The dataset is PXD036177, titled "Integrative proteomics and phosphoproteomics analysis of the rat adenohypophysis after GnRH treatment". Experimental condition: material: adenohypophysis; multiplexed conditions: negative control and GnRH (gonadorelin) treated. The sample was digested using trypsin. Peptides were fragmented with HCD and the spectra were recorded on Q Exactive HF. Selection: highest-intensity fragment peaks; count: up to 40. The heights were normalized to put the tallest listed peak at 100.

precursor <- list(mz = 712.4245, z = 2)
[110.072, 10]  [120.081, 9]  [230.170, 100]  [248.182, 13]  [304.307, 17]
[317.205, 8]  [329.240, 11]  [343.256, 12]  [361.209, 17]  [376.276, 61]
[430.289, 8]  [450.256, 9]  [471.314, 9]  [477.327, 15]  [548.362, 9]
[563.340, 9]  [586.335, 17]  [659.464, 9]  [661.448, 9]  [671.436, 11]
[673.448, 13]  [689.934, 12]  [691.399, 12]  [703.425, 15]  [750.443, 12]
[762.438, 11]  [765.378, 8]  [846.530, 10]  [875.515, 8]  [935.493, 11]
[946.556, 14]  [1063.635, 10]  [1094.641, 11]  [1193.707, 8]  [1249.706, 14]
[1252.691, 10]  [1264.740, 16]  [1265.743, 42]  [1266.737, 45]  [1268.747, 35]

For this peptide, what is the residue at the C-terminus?
Lysine [K].

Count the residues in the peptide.
8 amino acid residues.

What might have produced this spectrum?
[+229.1629]-MFQEAVIK[+229.1629]
Match confidence: very high

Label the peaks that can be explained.
m/z 376.276: y1 +K[+229.1629]
m/z 659.464: y4 +AVI
m/z 1063.635: y7 +FQE
m/z 361.209: b1 +[+229.1629]-M
m/z 765.378: b4 +FQE
m/z 935.493: b6 +AV
m/z 703.425: p-H2O++
m/z 120.081: imm(F)
m/z 230.170: intact tag
Another precursor seems to contribute: [+229.1629]-GYLQALATK[+229.1629] (2+, m/z 711.94): b2 450.256, y3 548.362, b3 563.340, y4 661.448, b4 691.399, b5 762.438, b6 875.515, b7 946.556